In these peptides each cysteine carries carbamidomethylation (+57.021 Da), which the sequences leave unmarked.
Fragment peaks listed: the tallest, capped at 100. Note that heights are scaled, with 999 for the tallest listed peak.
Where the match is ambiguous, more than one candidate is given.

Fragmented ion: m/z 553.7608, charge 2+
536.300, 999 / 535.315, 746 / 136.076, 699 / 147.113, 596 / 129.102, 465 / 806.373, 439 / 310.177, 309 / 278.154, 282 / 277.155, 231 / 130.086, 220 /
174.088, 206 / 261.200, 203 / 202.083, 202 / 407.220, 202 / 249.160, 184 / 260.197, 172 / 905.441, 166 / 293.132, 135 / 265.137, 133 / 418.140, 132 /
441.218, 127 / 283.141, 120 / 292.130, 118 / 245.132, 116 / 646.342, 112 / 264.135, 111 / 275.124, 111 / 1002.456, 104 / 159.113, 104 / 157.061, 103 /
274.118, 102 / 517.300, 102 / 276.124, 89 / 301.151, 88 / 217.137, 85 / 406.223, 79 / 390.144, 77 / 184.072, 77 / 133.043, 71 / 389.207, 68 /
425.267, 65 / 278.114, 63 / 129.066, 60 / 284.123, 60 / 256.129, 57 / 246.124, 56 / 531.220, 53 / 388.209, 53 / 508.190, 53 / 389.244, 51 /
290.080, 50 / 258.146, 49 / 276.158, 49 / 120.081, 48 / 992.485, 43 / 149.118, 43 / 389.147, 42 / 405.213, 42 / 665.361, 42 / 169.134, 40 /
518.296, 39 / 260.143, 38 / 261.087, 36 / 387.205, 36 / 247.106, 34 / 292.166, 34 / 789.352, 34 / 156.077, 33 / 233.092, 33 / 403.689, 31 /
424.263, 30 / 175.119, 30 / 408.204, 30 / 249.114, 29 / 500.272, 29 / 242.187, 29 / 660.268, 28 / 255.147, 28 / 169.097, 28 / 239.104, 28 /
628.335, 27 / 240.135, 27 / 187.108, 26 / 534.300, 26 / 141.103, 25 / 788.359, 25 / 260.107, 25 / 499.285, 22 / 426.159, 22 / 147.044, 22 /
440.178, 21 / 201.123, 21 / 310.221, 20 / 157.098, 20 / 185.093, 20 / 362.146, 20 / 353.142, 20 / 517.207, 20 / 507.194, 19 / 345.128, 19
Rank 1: NSVCEQLEK - high
Modifications: only the fixed ones; Molecular formula: C44H75N13O18S; Matched intensity: 32%; Cleavages seen: 7 of 8; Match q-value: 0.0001; Taxon: Bombyx mori; Observed mass: 1105.507 Da; Order not shown by the fragments: N1-S2
Ion assignments: y1 at 147.11; y1-H2O at 129.10; y6 at 806.37; y1-NH3 at 130.09; a2 at 174.09; b2 at 202.08; y7 at 905.44; CEQ internal at 418.14; b3-H2O at 283.14; y5 at 646.34; y4 at 517.30; b3 at 301.15; b2-H2O at 184.07; immonium C(cam) at 133.04; b3-NH3 at 284.12; y3 at 389.24; y2-H2O at 258.15; y2 at 276.16; VCE internal at 389.15; y6-NH3 at 789.35; y6²⁺ at 403.69; y4-NH3 at 500.27; y5-H2O at 628.34; y6-H2O at 788.36; y4-H2O at 499.29; VCEQ internal at 517.21

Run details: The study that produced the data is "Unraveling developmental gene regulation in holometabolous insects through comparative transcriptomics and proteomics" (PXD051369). This one is from Bombyx mori. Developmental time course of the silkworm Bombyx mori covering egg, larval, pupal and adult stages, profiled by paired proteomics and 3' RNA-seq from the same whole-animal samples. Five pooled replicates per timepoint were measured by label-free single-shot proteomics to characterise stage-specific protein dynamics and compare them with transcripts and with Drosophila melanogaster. Recorded for this sample: material: whole animal; time: egg, freshly laid (white); stage: egg. Proteins were cut into peptides with trypsin. Instrument and fragmentation method: Orbitrap Exploris 480, HCD.